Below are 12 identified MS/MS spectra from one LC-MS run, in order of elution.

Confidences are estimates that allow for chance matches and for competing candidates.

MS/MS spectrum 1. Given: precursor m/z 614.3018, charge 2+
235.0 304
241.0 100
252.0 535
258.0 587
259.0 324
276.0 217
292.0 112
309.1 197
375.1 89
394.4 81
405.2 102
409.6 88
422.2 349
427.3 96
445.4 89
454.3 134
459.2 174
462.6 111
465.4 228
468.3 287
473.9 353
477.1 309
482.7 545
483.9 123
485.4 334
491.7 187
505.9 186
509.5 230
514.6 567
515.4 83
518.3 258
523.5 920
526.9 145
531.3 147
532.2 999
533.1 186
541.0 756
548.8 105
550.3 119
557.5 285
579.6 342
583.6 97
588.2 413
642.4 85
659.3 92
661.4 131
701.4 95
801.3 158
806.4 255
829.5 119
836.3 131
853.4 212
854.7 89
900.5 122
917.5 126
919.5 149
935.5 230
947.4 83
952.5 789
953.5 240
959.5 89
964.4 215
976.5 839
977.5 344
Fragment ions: 276.0 [y2 +QE], 375.1 [y3 +V], 806.4 [y7], 919.5 [y8 +I], 976.5 [y9 +G], 557.5 [y10 2+ +H], 252.0 [b2 +NH], 309.1 [b3 +G], 422.2 [b4 +I], 550.3 [b5 +K], 853.4 [b8 +STD], 952.5 [b9 +V], 541.0 [b10 2+ +Q], 959.5 [y9-NH3], 235.0 [b2-NH3], 292.0 [b3-NH3], 405.2 [b4-NH3], 836.3 [b8-NH3], 935.5 [b9-NH3], 953.5 [b9 M+1], 977.5 [y9 M+1]
Best candidate: NHGIKSTDVQE (99%)

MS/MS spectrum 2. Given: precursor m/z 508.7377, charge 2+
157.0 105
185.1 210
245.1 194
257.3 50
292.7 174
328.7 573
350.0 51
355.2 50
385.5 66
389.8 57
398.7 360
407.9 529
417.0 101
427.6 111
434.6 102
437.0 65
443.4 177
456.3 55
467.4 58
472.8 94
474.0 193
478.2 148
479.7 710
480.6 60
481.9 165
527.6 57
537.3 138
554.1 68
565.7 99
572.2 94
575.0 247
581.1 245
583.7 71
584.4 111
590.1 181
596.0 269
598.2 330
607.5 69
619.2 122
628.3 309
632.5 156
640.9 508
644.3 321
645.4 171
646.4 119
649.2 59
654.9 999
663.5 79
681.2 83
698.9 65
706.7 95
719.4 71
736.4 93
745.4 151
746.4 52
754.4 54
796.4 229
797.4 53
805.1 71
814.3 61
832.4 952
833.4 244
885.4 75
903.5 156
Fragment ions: 245.1 [y2 +PE], 644.3 [y5 +FDH], 745.4 [y6 +T], 832.4 [y7 +S], 903.5 [y8 +A], 185.1 [b2 +IA], 814.3 [y7-H2O], 407.9 [y7-H2O 2+], 885.4 [y8-H2O], 355.2 [b4-H2O], 754.4 [b7-H2O], 645.4 [y5 M+1], 746.4 [y6 M+1], 833.4 [y7 M+1]
Best candidate: IASTFDHPE (99%)

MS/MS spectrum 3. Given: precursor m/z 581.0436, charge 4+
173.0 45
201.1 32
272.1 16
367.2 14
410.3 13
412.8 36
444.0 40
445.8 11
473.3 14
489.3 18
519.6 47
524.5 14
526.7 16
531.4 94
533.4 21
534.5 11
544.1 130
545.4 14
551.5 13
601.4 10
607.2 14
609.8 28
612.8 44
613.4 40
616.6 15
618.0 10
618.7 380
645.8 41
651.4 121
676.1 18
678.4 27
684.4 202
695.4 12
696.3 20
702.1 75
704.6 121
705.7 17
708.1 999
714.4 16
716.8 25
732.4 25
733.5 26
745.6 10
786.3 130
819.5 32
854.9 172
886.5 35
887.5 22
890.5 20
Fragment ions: 732.4 [y7], 819.5 [y8 +S], 890.5 [y9 +A], 519.6 [y10 2+ +F], 618.7 [y12 2+ +PT], 412.8 [y12 3+], 704.6 [y14 2+ +GD], 612.8 [y17 3+ +KHY], 651.4 [y18 3+ +D], 684.4 [y19 3+ +V], 201.1 [b2 +SL], 544.1 [b10 2+], 733.5 [b7-H2O], 173.0 [a2], 886.5 [a8], 708.1 [y20 3+ or b13-NH3 2+], 786.3 [y15 2+ or b15-H2O 2+]
Best candidate: SLAVDKHYGDPTFASSGVKRGE (99%)

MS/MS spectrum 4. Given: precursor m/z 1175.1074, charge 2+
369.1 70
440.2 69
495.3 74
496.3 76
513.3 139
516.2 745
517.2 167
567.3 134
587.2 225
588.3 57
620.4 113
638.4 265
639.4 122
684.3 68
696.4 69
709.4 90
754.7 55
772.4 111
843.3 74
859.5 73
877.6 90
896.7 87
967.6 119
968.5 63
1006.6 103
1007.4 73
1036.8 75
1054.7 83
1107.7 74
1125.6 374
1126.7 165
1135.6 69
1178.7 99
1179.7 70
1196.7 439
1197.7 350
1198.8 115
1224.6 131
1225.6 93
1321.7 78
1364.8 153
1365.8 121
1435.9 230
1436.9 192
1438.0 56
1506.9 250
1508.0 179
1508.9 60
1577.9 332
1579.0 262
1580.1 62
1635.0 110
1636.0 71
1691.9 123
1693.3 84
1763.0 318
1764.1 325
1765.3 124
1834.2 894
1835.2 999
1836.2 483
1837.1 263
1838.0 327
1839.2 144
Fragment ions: 516.2 [y5], 587.2 [y6 +A], 772.4 [y9 +GGA], 843.3 [y10 +A], 1224.6 [y15], 513.3 [b5], 896.7 [b10], 967.6 [b11 +A], 1054.7 [b12 +S], 1125.6 [b13 +A], 1196.7 [b14 +A], 1364.8 [b16 +PA], 1435.9 [b17 +A], 1506.9 [b18 +A], 1577.9 [b19 +A], 1635.0 [b20 +G], 1691.9 [b21 +G], 1763.0 [b22 +A], 1834.2 [b23 +A], 1135.6 [y14-H2O], 495.3 [b5-H2O], 496.3 [b5-NH3], 1036.8 [b12-H2O], 1107.7 [b13-H2O], 1178.7 [b14-H2O], 517.2 [y5 M+1], 588.3 [y6 M+1], 968.5 [b11 M+1], 1126.7 [b13 M+1], 1197.7 [b14 M+1], 1225.6 [y15 M+1], 1365.8 [b16 M+1], 1436.9 [b17 M+1], 1508.0 [b18 M+1], 1579.0 [b19 M+1], 1636.0 [b20 M+1], 1764.1 [b22 M+1], 1835.2 [b23 M+1]
Best candidate: KLATVPTGGAASAAPAAAAGGAAPAAEE (99%)

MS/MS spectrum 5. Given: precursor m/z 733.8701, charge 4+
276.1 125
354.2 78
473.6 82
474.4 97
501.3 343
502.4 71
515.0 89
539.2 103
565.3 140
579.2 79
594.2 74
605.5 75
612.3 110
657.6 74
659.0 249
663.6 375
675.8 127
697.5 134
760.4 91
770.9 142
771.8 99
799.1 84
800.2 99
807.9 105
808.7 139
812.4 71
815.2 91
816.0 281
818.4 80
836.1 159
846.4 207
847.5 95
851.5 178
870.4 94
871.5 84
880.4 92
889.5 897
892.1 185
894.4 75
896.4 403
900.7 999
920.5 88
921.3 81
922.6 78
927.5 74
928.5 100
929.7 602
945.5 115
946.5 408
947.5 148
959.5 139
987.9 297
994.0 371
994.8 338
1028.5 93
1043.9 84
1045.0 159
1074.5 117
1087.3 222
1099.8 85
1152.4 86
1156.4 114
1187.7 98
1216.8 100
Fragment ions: 276.1 [y2 +KE], 501.3 [y4 +PK], 846.4 [y7 +SEE], 959.5 [y8 +L], 1074.5 [y9 +D], 1187.7 [y10 +L], 594.2 [y10 2+], 945.5 [y16 2+], 994.0 [y17 2+ +P], 1087.3 [y19 2+ +GE], 770.9 [y20 3+ +H], 760.4 [b6], 946.5 [b8 +GE], 579.2 [b10 2+ +PL], 807.9 [b14 2+], 539.2 [b14 3+], 987.9 [b17 2+ +MLD], 1043.9 [b18 2+ +L], 1152.4 [b20 2+ +SE], 1216.8 [b21 2+ +E], 612.3 [y5-H2O], 605.5 [b5-H2O], 928.5 [b8-H2O], 799.1 [b14-H2O 2+], 354.2 [a3], 502.4 [y4 M+1], 847.5 [y7 M+1], 947.5 [b8 M+1]
Best candidate: AYFKIHGEPLFSSHMLDLSEEPKKE (99%)

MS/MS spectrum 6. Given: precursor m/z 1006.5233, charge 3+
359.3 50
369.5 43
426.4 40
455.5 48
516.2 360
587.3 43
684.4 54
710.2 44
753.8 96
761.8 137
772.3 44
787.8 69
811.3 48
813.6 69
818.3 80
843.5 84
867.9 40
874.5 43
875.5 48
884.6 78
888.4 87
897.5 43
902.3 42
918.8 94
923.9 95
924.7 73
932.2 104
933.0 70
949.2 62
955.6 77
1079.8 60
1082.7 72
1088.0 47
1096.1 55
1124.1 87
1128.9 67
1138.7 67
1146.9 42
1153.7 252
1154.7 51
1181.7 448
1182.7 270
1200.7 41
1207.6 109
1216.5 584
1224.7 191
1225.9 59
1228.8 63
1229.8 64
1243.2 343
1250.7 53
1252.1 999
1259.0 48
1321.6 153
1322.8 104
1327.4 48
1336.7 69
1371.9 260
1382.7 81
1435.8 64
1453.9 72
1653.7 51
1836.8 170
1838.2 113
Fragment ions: 516.2 [y5], 587.3 [y6 +A], 772.3 [y9 +GGA], 843.5 [y10 +A], 1153.7 [y14], 1224.7 [y15 +A], 1382.7 [y17 +SA], 1453.9 [y18 +A], 1836.8 [y23], 369.5 [b4], 426.4 [b5 +G], 1082.7 [b11], 1181.7 [b12 +V], 897.5 [b20 2+], 1088.0 [b25 2+], 1216.5 [b29 2+], 1252.1 [b30 2+ +A], 888.4 [b20-H2O 2+], 1154.7 [y14 M+1], 1182.7 [b12 M+1]
Best candidate: LIAAGNEKLATVPTGGAASAAPAAAAGGAAPAAEE (90%)

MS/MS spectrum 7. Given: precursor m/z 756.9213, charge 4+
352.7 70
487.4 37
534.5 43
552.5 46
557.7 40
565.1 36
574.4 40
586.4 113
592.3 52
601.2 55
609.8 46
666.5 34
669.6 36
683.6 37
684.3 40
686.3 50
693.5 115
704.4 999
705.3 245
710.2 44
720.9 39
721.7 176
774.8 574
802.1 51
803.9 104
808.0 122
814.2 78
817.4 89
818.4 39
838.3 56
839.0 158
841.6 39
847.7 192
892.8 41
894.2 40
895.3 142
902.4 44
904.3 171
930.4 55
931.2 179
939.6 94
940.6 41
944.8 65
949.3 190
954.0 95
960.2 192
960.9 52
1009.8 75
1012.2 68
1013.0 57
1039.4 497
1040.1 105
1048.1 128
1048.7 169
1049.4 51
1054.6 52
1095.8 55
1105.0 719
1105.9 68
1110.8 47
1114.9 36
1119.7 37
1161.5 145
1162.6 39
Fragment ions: 704.4 [y6], 817.4 [y7 +L], 803.9 [y14 2+], 904.3 [y16 2+ +IS], 586.4 [b6], 683.6 [b7 +P], 1119.7 [b11], 949.3 [b18 2+], 1048.1 [b20 2+ +PT], 1105.0 [b21 2+ +L], 1161.5 [b22 2+ +L], 774.8 [b22 3+], 931.2 [b26 3+], 960.2 [b27 3+ +S], 1039.4 [b20-H2O 2+], 847.7 [y15 2+ or y23 3+], 954.0 [y17 2+ or b27-H2O 3+], 705.3 [y6 M+1], 818.4 [y7 M+1]
Best candidate: VKGVTTPPPLEVISIDHLPTLLPRESSE (90%)

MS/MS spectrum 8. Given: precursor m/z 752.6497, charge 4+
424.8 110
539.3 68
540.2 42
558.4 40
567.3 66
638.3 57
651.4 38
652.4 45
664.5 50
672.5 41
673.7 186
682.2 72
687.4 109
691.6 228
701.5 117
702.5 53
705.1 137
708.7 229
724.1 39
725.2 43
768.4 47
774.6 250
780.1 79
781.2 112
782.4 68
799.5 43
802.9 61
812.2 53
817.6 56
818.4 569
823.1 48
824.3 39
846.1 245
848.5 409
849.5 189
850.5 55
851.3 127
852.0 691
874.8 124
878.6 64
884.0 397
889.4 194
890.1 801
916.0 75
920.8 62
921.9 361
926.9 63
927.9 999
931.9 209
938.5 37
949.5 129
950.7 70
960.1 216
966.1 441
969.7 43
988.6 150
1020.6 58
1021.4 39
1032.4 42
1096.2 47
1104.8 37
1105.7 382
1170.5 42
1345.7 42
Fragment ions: 638.3 [y5], 848.5 [y7 +PI], 424.8 [y7 2+], 949.5 [y8 +T], 1020.6 [y9 +A], 567.3 [y10 2+ +L], 1345.7 [y12 +PD], 673.7 [y12 2+], 724.1 [y13 2+ +T], 846.1 [y15 2+ +PF], 874.8 [y16 2+ +G], 931.9 [y17 2+ +N], 705.1 [y19 3+ +HL], 799.5 [b7], 539.3 [b5-H2O], 652.4 [b6-H2O], 781.2 [b14 2+ or b7-H2O], 849.5 [y7 M+1], 950.7 [y8 M+1], 1021.4 [y9 M+1]
Best candidate: IDLNTLEPHLNGPFTPDLATPISKFKE (99%)

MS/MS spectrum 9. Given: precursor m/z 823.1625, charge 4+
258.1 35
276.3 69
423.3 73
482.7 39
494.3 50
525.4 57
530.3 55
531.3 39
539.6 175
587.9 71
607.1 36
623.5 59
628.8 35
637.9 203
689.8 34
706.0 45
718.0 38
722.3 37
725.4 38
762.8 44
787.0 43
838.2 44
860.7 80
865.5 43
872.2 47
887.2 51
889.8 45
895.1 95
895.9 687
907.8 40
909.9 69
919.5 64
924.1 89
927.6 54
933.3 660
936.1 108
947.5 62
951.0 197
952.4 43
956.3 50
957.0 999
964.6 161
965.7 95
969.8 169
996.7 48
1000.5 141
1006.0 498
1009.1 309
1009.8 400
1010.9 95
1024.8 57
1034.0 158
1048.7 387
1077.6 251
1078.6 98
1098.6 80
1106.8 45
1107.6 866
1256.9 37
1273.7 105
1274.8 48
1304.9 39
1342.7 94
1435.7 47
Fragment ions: 276.3 [y2 +QE], 423.3 [y3 +F], 494.3 [y4 +A], 722.3 [y6 +DL], 623.5 [y13 2+], 1009.1 [y20 2+], 1435.7 [y28 2+], 865.5 [b8], 964.6 [b9 +V], 482.7 [b9 2+], 1077.6 [b10 +L], 539.6 [b10 2+], 587.9 [b11 2+ +P], 1273.7 [b12 +V], 895.1 [b27 3+], 933.3 [b28 3+ +L], 1006.0 [b30 3+ +AF], 258.1 [y2-H2O], 530.3 [b5-H2O], 947.5 [b9-NH3], 957.0 [b18-H2O 2+ or b29 3+], 965.7 [b9 M+1], 1078.6 [b10 M+1], 1274.8 [b12 M+1]
Best candidate: NFGTKGPYVLPVPSFNVLNGGSHAGGDLAFQE (99%)

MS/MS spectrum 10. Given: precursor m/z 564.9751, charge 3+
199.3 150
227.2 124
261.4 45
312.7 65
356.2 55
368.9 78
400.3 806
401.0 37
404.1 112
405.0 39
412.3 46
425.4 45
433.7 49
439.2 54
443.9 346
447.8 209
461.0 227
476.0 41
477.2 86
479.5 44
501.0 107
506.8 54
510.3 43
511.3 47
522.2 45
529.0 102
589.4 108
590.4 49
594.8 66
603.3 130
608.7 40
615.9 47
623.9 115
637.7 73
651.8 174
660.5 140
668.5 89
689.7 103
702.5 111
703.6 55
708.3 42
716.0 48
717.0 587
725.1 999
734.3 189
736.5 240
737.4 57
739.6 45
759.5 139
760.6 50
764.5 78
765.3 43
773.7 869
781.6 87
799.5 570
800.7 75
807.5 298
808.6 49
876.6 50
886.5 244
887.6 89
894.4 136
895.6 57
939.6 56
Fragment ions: 603.3 [y4], 702.5 [y5 +V], 799.5 [y6 +P], 400.3 [y6 2+], 886.5 [y7 +S], 443.9 [y7 2+], 479.5 [y8 2+ +A], 734.3 [y12 2+], 227.2 [b2 +LL], 589.4 [b5 +AYQ], 736.5 [b6 +F], 807.5 [b7 +A], 404.1 [b7 2+], 894.4 [b8 +S], 447.8 [b8 2+], 623.9 [b11 2+ +PVR], 717.0 [b12 2+ +W], 773.7 [b13 2+ +I], 725.1 [y12-H2O 2+], 199.3 [a2], 781.6 [y13-H2O 2+ or y6-H2O], 590.4 [b5 M+1], 703.6 [y5 M+1], 737.4 [b6 M+1], 800.7 [y6 M+1], 808.6 [b7 M+1], 887.6 [y7 M+1], 895.6 [b8 M+1]
Best candidate: LLAYQFASPVRWIE (99%)

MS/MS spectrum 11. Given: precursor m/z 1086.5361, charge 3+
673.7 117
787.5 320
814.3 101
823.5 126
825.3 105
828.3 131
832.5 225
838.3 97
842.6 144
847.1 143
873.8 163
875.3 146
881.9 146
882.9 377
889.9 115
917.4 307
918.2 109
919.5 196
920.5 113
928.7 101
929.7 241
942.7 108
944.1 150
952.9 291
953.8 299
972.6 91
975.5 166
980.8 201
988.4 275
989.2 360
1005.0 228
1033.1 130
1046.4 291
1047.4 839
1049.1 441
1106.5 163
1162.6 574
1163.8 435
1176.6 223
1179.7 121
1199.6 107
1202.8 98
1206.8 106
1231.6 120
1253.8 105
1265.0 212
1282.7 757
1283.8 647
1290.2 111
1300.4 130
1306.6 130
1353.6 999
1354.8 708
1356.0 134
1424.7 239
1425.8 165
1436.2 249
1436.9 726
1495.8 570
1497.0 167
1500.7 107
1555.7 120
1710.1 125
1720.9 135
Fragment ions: 787.5 [y8], 972.6 [y11 +AGG], 1282.7 [y15], 1353.6 [y16 +A], 1424.7 [y17 +A], 1495.8 [y18 +A], 1047.4 [b10], 1162.6 [b11 +D], 832.5 [b16 2+], 881.9 [b17 2+ +V], 917.4 [b18 2+ +A], 952.9 [b19 2+ +A], 988.4 [b20 2+ +A], 1436.2 [b31 2+], 1555.7 [b34 2+ +PAA], 944.1 [b19-H2O 2+], 1231.6 [a12], 1283.8 [y15 M+1], 1425.8 [y17 M+1], 1497.0 [y18 M+1]
Best candidate: GTEQTKAFLADPSAFVVAAAPAAAAGGEAEAPAAE (90%)

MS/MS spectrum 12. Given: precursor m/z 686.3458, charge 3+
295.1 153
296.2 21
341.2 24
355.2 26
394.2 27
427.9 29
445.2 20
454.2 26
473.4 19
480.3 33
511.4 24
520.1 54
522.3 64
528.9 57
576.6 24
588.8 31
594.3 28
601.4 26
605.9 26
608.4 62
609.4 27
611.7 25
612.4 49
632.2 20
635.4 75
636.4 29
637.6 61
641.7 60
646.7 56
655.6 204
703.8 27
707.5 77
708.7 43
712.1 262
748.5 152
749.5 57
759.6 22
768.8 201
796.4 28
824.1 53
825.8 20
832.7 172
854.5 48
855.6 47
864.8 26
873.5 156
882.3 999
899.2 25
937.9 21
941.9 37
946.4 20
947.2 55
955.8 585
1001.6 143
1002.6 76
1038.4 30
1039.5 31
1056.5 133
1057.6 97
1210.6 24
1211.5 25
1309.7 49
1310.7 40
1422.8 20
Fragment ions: 295.1 [y2 +FE], 394.2 [y3 +V], 522.3 [y4 +Q], 635.4 [y5 +I], 748.5 [y6 +L], 1001.6 [y9 +PGV], 612.4 [b5], 1056.5 [b9], 528.9 [b9 2+], 1210.6 [b11 +PG], 605.9 [b11 2+], 1309.7 [b12 +V], 655.6 [b12 2+], 1422.8 [b13 +L], 712.1 [b13 2+], 768.8 [b14 2+ +I], 832.7 [b15 2+ +Q], 882.3 [b16 2+ +V], 955.8 [b17 2+ +F], 594.3 [b5-H2O], 796.4 [b7-H2O], 1039.5 [b9-NH3], 636.4 [y5 M+1], 749.5 [y6 M+1], 1002.6 [y9 M+1], 1057.6 [b9 M+1], 1310.7 [b12 M+1]
Best candidate: IFSTYSDNQPGVLIQVFE (90%)

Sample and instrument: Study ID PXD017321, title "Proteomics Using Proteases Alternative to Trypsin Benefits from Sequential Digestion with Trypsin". In terms of species, the sample is from Schizosaccharomyces pombe OY26. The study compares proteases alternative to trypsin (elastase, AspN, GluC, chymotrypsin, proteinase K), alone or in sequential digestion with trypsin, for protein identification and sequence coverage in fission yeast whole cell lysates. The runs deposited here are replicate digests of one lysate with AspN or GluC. Sample conditions: strain: oy26; material: whole cell lysate; extract: in-gel digest with GluC. Proteolytic enzyme: Glu-C. How were the spectra acquired? On LTQ Orbitrap Elite, using CID. Fragment masses are of low resolution, good to about 0.5 m/z.